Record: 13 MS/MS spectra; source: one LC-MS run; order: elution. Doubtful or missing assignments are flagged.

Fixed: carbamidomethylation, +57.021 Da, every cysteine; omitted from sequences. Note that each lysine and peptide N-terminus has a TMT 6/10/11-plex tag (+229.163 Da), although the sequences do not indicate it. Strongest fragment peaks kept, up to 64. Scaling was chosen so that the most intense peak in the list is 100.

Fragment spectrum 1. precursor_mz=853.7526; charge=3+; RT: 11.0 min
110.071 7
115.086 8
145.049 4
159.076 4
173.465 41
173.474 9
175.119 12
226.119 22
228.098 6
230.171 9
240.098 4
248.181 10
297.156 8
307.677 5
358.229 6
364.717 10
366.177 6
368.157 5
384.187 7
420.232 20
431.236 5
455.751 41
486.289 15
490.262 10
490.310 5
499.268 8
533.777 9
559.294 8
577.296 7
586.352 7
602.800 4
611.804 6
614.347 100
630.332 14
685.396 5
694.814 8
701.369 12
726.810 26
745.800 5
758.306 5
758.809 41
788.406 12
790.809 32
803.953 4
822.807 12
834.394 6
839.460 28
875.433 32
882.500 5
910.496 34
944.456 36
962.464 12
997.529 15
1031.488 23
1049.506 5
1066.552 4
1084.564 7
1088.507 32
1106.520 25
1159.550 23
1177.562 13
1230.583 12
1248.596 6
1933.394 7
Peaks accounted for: 175.119 y(1), 431.236 y(3), 559.294 y(4), 630.332 y(5), 701.369 y(6), 788.406 y(7), 875.433 y(8), 962.464 y(9), 1049.506 y(10), 1106.520 y(11), 1177.562 y(12), 1248.596 y(13), 358.229 b(1), 486.289 b(2), 614.347 b(3), 839.460 b(5), 910.496 b(6), 997.529 b(7), 1084.564 b(8), 944.456 y(9)-H2O, 1031.488 y(10)-H2O, 1088.507 y(11)-H2O, 1159.550 y(12)-H2O, 1230.583 y(13)-H2O, 1066.552 b(8)-H2O, 586.352 a(3), 882.500 a(6), 159.076 internal AS, 226.119 internal QP, 228.098 internal S(-18.01)SA, 297.156 internal PQA, 384.187 internal PQAS, 230.171 cleaved tag
Top hit: QQQPQASSS(-18.01)SAAAGSSSSAAQQQR (confidence 0.45) or QQQPQASS(-18.01)SSAAAGSSSSAAQQQR (confidence 0.35) or QQQPQASSSS(-18.01)AAAGSSSSAAQQQR (confidence 0.05)

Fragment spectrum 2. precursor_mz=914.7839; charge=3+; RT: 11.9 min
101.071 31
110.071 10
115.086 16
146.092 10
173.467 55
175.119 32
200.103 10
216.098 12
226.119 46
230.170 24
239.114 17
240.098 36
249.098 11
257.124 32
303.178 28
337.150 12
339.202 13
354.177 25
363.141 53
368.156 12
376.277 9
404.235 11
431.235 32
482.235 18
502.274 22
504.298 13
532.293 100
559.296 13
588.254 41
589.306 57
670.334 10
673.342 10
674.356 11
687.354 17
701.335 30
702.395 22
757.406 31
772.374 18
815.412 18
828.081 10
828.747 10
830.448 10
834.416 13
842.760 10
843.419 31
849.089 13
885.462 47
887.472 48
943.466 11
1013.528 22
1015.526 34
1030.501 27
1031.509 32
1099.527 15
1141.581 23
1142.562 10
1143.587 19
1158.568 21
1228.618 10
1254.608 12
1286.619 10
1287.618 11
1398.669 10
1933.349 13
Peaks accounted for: 175.119 y(1), 303.178 y(2), 431.235 y(3), 502.274 y(4), 589.306 y(5), 702.395 y(6), 830.448 y(7), 887.472 y(8), 1015.526 y(9), 1143.587 y(10), 404.235 b(2), 532.293 b(3), 757.406 b(5), 885.462 b(6), 1013.528 b(7), 1141.581 b(8), 1228.618 b(9), 504.298 a(3), 354.177 internal QPQ, 482.235 internal QPQQ, 101.071 Q immonium, 230.170 cleaved tag
Top hit: SSQPQQQQSQDQQQGQLSAQQR (confidence 0.99)

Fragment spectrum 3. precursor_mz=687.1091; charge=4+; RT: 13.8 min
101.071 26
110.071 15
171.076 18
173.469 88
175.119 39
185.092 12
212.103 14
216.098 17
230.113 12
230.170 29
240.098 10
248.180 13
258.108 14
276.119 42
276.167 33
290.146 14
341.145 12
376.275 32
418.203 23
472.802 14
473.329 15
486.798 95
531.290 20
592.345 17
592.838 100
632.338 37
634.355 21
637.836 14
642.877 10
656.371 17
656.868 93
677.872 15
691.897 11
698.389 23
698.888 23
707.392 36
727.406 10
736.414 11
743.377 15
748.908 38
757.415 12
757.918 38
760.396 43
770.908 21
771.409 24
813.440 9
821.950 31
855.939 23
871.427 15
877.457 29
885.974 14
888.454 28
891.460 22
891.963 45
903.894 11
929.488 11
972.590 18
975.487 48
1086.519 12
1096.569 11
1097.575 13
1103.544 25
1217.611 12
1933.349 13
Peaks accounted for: 175.119 y(1), 290.146 y(2), 418.203 y(3), 531.290 y(4), 632.338 y(5), 760.396 y(6), 888.454 y(7), 975.487 y(8), 1103.544 y(9), 972.590 b(4), 486.798 b(4)^2+, 592.838 b(6)^2+, 656.868 b(7)^2+, 707.392 b(8)^2+, 757.918 b(9)^2+, 821.950 b(10)^2+, 885.974 b(11)^2+, 929.488 b(12)^2+, 871.427 y(7)-NH3, 1086.519 y(9)-NH3, 698.389 b(8)-H2O^2+, 748.908 b(9)-H2O^2+, 877.457 b(11)-NH3^2+, 212.103 internal QT-H2O, 216.098 internal QS, 230.113 internal QT, 240.098 internal QE-H2O, 258.108 internal QE, 341.145 internal PN(+0.98)Q, 101.071 Q immonium, 230.170 cleaved tag, 698.888 b(8)-H2O^2+ isotope
Top hit: QKQEPN(+0.98)QTTQQSQQTLQDR (confidence 0.75) or QKQEPNQ(+0.98)TTQQSQQTLQDR (confidence 0.20)

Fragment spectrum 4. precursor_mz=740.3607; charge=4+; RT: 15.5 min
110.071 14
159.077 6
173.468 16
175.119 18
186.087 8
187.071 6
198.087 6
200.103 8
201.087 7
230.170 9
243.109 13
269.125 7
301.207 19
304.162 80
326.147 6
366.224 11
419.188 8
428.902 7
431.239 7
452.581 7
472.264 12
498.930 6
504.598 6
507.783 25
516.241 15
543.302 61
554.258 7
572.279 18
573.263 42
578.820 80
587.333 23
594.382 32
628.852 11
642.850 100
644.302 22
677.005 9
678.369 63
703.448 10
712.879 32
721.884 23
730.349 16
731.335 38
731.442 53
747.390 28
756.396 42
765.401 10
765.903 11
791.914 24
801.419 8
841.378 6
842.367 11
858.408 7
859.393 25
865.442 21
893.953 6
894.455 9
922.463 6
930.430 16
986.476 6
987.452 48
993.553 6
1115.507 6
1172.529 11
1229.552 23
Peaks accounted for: 175.119 y(1), 304.162 y(2), 419.188 y(3), 516.241 y(4), 573.263 y(5), 644.302 y(6), 731.335 y(7), 859.393 y(8), 930.430 y(9), 987.452 y(10), 1115.507 y(11), 1172.529 y(12), 1229.552 y(13), 301.207 b(1), 594.382 b(4), 731.442 b(5), 366.224 b(5)^2+, 472.264 b(7)^2+, 507.783 b(8)^2+, 543.302 b(9)^2+, 578.820 b(10)^2+, 642.850 b(11)^2+, 678.369 b(12)^2+, 721.884 b(13)^2+, 765.401 b(14)^2+, 865.442 b(16)^2+, 893.953 b(17)^2+, 922.463 b(18)^2+, 841.378 y(8)-H2O, 842.367 y(8)-NH3, 712.879 b(13)-H2O^2+, 756.396 b(14)-H2O^2+, 791.914 b(15)-H2O^2+, 703.448 a(5), 159.077 internal AS, 186.087 internal GQ, 187.071 internal DA, 200.103 internal AQ, 201.087 internal AE, 243.109 internal GGQ, 431.239 internal PPVH, 554.258 internal PDAAAQ, 110.071 H immonium, 230.170 cleaved tag, 765.903 b(14)^2+ isotope, 894.455 b(17)^2+ isotope
Top hit: APPVHPDAAAQASSAEGGQGAQSAGPN(+0.98)ER (confidence 0.99)

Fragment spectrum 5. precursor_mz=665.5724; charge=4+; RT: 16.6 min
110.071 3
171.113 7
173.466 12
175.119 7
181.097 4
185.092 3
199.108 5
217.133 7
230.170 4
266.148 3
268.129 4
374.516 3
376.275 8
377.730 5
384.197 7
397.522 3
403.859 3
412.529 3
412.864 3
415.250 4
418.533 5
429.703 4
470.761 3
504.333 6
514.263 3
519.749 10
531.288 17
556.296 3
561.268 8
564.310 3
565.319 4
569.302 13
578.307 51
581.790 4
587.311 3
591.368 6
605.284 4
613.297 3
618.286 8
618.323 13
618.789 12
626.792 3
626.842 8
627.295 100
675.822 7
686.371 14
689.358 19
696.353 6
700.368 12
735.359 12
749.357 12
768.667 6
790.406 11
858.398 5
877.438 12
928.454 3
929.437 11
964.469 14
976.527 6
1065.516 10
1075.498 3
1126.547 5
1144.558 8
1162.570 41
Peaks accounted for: 175.119 y(1), 531.288 y(5), 266.148 y(5)^2+, 618.323 y(6), 689.358 y(7), 790.406 y(8), 877.438 y(9), 964.469 y(10), 1065.516 y(11), 1162.570 y(12), 581.790 y(12)^2+, 519.749 b(6)^2+, 627.295 b(8)^2+, 418.533 b(8)^3+, 675.822 b(9)^2+, 749.357 b(10)^2+, 514.263 y(5)-NH3, 1144.558 y(12)-H2O, 377.730 b(4)-H3PO4^2+, 470.761 b(6)-H3PO4^2+, 561.268 b(7)-H2O^2+, 578.307 b(8)-H3PO4^2+, 618.286 b(8)-H2O^2+, 700.368 b(10)-H3PO4^2+, 171.113 internal PT-CO, 181.097 internal PT-H2O, 185.092 internal SP, 199.108 internal PT, 230.170 cleaved tag, 618.789 b(8)-H2O^2+ isotope
Top hit: RRET(+79.97)ADTNPFPTSSTASPTASR (confidence 0.95)

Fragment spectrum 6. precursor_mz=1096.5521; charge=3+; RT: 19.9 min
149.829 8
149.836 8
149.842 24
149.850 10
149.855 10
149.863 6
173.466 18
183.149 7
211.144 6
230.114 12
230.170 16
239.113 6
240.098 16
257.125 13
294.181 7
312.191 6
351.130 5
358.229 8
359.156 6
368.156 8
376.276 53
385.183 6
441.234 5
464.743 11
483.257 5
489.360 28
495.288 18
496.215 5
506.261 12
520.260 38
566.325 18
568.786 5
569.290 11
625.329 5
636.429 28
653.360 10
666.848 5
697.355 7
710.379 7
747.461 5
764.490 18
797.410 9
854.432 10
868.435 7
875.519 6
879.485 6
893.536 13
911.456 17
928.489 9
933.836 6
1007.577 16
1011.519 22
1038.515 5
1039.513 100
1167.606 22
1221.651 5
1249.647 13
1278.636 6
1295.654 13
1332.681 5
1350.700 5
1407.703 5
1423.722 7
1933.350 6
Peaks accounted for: 376.276 y(1), 489.360 y(2), 636.429 y(3), 764.490 y(4), 893.536 y(5), 1007.577 y(6), 1167.606 y(7), 1295.654 y(8), 1423.722 y(9), 358.229 b(1), 495.288 b(2), 566.325 b(3), 653.360 b(4), 710.379 b(5), 797.410 b(6), 854.432 b(7), 911.456 b(8), 1039.513 b(9), 520.260 b(9)^2+, 568.786 b(10)^2+, 1249.647 b(11), 625.329 b(11)^2+, 1350.700 b(12), 868.435 b(15)^2+, 747.461 y(4)-NH3, 875.519 y(5)-H2O, 1278.636 y(8)-NH3, 1332.681 b(12)-H2O, 666.848 b(12)-H2O^2+, 1011.519 a(9), 1221.651 a(11), 183.149 internal PL-CO, 211.144 internal PL, 257.125 internal QQ, 294.181 internal PLT-H2O, 312.191 internal PLT, 359.156 internal TEQ, 385.183 internal QQQ, 441.234 internal PLTE, 569.290 internal PLTEQ, 697.355 internal PLTEQQ, 230.170 cleaved tag
Top hit: QHASGSGGQPLTEQQQQQCNEQFIK via the M+1 peak (confidence 0.98)

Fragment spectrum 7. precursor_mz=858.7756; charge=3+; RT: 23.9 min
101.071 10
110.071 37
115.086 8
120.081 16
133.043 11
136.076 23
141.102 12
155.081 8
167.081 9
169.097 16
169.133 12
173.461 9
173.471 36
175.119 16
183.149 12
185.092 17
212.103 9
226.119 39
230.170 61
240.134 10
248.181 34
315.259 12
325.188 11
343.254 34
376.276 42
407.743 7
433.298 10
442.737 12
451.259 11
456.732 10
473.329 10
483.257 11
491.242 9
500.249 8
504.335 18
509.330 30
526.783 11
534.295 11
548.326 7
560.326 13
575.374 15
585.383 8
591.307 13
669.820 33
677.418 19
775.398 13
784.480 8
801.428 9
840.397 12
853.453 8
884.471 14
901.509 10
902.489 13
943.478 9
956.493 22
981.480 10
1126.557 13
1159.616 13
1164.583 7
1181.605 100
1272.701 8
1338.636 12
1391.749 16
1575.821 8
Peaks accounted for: 175.119 y(1), 956.493 y(9), 1181.605 y(11), 591.307 y(11)^2+, 1391.749 y(13), 1575.821 y(15), 343.254 b(1), 775.398 b(5), 456.732 b(6)^2+, 500.249 b(7)^2+, 840.397 y(8)-NH3, 1164.583 y(11)-NH3, 509.330 b(3)-H3PO4, 677.418 b(5)-H3PO4, 407.743 b(6)-H3PO4^2+, 901.509 b(7)-H3PO4, 981.480 b(7)-H2O, 451.259 b(7)-H3PO4^2+, 491.242 b(7)-H2O^2+, 315.259 a(1), 325.188 internal PQV, 101.071 Q immonium, 110.071 H immonium, 230.170 cleaved tag
Top hit: IPS(+79.97)PAHSPSPIPQVPQQSGGQR (confidence 0.90)

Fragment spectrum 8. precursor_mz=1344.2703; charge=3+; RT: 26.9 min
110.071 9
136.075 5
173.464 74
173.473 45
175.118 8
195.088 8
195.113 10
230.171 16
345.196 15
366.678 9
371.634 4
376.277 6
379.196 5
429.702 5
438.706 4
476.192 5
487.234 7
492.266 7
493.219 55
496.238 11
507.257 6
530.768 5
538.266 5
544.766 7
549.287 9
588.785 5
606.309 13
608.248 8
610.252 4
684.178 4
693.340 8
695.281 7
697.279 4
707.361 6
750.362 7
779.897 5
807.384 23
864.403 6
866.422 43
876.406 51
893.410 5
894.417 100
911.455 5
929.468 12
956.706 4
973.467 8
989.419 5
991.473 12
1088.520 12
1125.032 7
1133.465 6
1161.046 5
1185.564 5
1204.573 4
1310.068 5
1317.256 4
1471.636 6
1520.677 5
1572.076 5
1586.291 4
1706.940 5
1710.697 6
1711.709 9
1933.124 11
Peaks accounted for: 175.118 y(1), 493.219 y(4), 608.248 y(5), 695.281 y(6), 1133.465 y(9), 1710.697 y(14), 1471.636 y(27)^2+, 345.196 b(1), 492.266 b(2), 549.287 b(3), 606.309 b(4), 693.340 b(5), 750.362 b(6), 807.384 b(7), 894.417 b(8), 991.473 b(9), 1088.520 b(10), 1185.564 b(11), 1125.032 b(22)^2+, 476.192 y(4)-NH3, 876.406 b(8)-H2O, 973.467 b(9)-H2O, 866.422 a(8), 195.088 internal GH, 195.113 internal PP, 379.196 internal SPPP, 507.257 internal PPPSGA, 110.071 H immonium, 136.075 Y immonium, 230.171 cleaved tag, 1711.709 y(14) isotope
Top hit: DFGGSGGSPPPPPSGAQQFGHGAPSEYTFQYSN(+0.98)CTGR via the M+1 peak (confidence 0.85)

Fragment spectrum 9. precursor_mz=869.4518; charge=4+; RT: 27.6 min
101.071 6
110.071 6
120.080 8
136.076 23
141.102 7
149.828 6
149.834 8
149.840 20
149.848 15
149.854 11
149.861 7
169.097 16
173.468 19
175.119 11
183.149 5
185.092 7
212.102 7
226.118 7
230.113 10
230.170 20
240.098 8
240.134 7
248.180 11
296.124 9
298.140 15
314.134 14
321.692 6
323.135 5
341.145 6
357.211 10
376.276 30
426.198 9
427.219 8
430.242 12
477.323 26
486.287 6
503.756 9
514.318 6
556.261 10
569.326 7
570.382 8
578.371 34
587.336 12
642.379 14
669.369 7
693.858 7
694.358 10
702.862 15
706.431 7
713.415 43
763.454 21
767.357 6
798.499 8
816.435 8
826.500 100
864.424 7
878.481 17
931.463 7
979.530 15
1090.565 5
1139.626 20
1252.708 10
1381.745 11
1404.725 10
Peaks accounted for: 376.276 y(1), 477.323 y(2), 578.371 y(3), 706.431 y(4), 763.454 y(5), 878.481 y(6), 979.530 y(7), 1404.725 y(11), 702.862 y(11)^2+, 514.318 b(3), 642.379 b(4), 713.415 b(5), 826.500 b(6), 1139.626 b(9), 1252.708 b(10), 1381.745 b(11), 1090.565 y(8)-NH3, 693.858 y(11)-H2O^2+, 798.499 a(6), 141.102 internal AP-CO, 169.097 internal AP, 185.092 internal PS, 212.102 internal QT-H2O, 230.113 internal QT, 240.134 internal APA, 296.124 internal PSE-H2O, 298.140 internal PAE, 314.134 internal PSE, 426.198 internal PAEQ, 427.219 internal LPSE, 556.261 internal PSEIE, 101.071 Q immonium, 230.170 cleaved tag, 694.358 y(11)-H2O^2+ isotope
Top hit: VGQQALPSEIEQTATQSAPAEQTDGQTTK via the M+2 peak (confidence 0.90)

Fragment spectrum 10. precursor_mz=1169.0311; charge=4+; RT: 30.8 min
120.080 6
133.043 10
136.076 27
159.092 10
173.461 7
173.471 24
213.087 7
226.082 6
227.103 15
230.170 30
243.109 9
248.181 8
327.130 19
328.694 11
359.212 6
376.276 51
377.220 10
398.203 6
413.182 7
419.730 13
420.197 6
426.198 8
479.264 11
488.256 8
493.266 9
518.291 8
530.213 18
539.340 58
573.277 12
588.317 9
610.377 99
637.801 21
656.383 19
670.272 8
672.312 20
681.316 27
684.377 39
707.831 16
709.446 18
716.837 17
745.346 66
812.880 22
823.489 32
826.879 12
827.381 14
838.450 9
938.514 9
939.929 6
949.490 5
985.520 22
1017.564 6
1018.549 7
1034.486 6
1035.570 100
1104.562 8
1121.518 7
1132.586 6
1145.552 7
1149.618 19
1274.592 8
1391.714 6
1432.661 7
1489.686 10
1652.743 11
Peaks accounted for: 376.276 y(1), 539.340 y(2), 1034.486 y(6), 1121.518 y(7), 359.212 b(1), 1432.661 y(10)-NH3, 716.837 y(10)-NH3^2+, 120.080 F immonium, 133.043 C(cam) immonium, 136.076 Y immonium, 230.170 cleaved tag
Top hit: Q(+0.98)PVCCSEGVLPDLRPQPN(+0.98)TDGTCFTYTVQSGDYCYK (confidence 0.35) or Q(+0.98)PVCCSEGVLPDLRPQ(+0.98)PNTDGTCFTYTVQSGDYCYK (confidence 0.10) or Q(+0.98)PVCCSEGVLPDLRPQPNTDGTCFTYTVQ(+0.98)SGDYCYK (confidence 0.10)

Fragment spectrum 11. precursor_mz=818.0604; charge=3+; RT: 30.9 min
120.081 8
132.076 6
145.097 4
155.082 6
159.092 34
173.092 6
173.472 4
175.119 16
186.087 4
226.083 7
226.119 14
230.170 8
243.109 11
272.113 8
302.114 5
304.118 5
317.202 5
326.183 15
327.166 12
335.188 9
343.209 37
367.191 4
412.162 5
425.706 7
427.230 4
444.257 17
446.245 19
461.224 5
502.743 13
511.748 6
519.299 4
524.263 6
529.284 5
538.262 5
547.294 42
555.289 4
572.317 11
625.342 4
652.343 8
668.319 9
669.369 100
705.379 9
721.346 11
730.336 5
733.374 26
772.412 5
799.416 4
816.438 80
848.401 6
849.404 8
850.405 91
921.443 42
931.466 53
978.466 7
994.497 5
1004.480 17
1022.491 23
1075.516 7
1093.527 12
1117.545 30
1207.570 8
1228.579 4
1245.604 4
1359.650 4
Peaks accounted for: 175.119 y(1), 343.209 y(3), 444.257 y(4), 572.317 y(5), 669.369 y(6), 335.188 y(6)^2+, 816.438 y(7), 931.466 y(8), 1117.545 y(9), 1245.604 y(10), 1359.650 y(11), 317.202 b(1), 446.245 b(2), 547.294 b(3), 733.374 b(4), 848.401 b(5), 326.183 y(3)-NH3, 427.230 y(4)-NH3, 555.289 y(5)-NH3, 652.343 y(6)-NH3, 799.416 y(7)-NH3, 1228.579 y(10)-NH3, 850.405 y(15)-H2O^2+, 529.284 b(3)-H2O, 519.299 a(3), 705.379 a(4), 145.097 internal AT-CO, 155.082 internal AT-H2O, 173.092 internal AT, 186.087 internal AN, 226.119 internal PQ, 243.109 internal NQ, 302.114 internal WN(+0.98), 327.166 internal PQT, 120.081 F immonium, 159.092 W immonium, 230.170 cleaved tag, 849.404 b(5) isotope
Top hit: SETWN(+0.98)ATANQWDFPQTPAR via the M+2 peak (confidence 0.90)

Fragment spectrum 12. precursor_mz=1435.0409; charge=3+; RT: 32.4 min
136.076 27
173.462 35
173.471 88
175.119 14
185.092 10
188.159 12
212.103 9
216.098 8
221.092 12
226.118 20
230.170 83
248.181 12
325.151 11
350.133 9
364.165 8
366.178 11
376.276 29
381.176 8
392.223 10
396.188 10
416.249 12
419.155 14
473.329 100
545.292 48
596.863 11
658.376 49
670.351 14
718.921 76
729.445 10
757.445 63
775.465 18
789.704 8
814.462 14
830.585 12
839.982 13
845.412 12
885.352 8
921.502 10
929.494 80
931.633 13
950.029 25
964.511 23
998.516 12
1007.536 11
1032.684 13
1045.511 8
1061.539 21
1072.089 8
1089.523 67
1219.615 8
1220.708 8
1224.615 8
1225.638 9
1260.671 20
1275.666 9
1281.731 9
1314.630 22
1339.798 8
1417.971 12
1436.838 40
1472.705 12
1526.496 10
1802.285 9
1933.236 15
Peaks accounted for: 376.276 y(1), 473.329 y(2), 830.585 y(3), 931.633 y(4), 1032.684 y(5), 596.863 y(6)^2+, 1436.838 y(8), 718.921 y(8)^2+, 775.465 y(9)^2+, 839.982 y(10)^2+, 950.029 y(12)^2+, 1007.536 y(13)^2+, 416.249 b(1), 545.292 b(2), 658.376 b(3), 757.445 b(4), 814.462 b(5), 929.494 b(6), 1089.523 b(7), 1314.630 b(9), 1472.705 b(11), 729.445 a(4), 216.098 internal TN, 221.092 internal GY, 226.118 internal PQ, 350.133 internal GYE, 964.511 internal PFCTTK, 136.076 Y immonium, 230.170 cleaved tag
Top hit: WELVGDCPQGTECTNLAQN(+0.98)GYELPFCTTKPK via the M+1 peak (confidence 0.50) or WELVGDCPQGTECTN(+0.98)LAQN(+0.98)GYELPFCTTKPK (confidence 0.20) or WELVGDCPQGTECTNLAQ(+0.98)N(+0.98)GYELPFCTTKPK (confidence 0.10)

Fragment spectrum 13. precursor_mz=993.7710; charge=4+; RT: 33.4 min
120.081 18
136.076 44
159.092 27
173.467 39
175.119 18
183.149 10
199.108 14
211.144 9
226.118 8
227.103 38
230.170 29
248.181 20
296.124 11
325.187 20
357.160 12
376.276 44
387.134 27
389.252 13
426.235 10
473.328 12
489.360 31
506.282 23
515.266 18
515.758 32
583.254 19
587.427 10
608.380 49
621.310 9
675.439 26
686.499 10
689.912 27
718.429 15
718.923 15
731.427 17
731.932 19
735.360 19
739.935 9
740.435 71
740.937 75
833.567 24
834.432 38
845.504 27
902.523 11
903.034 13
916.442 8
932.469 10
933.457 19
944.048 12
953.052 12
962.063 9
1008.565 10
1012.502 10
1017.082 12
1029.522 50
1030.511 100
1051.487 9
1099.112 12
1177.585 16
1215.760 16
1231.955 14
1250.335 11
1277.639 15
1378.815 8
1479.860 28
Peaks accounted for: 175.119 y(1), 389.252 y(3), 587.427 b(1), 686.499 b(2), 833.567 b(3), 1215.760 b(7), 608.380 b(7)^2+, 1378.815 b(8), 689.912 b(8)^2+, 1479.860 b(9), 740.435 b(9)^2+, 845.504 b(11)^2+, 902.523 b(12)^2+, 953.052 b(13)^2+, 1017.082 b(14)^2+, 731.427 b(9)-H2O^2+, 944.048 b(13)-H2O^2+, 1008.565 b(14)-NH3^2+, 325.187 internal PLN, 387.134 internal PEC, 426.235 internal TPLN, 120.081 F immonium, 136.076 Y immonium, 230.170 cleaved tag, 731.932 b(9)-H2O^2+ isotope, 740.937 b(9)^2+ isotope
Top hit: KVFPGIDYTPLNTQYPECLTFPPSQNN(+0.98)ITR via the M+2 peak (confidence 0.40) or KVFPGIDYTPLNTQYPECLTFPPSQNNITR via the M+3 peak (confidence 0.30) or KVFPGIDYTPLNTQYPECLTFPPSQN(+0.98)NITR via the M+2 peak (confidence 0.10)

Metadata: The origin of the sample is Thermochaetoides thermophila. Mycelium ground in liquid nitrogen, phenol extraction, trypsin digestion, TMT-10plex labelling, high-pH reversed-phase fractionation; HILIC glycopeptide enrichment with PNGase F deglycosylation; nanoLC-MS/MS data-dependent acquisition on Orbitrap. Experimental condition: strain: CGMCC 3.17990; material: mycelium; medium: CCM medium; time: 3 days growth; temperature: 30, 50 and 55 °C mixed in one TMT set; fraction: 3. Cleaved with trypsin. Note that the data were acquired on Q Exactive Plus with HCD fragmentation.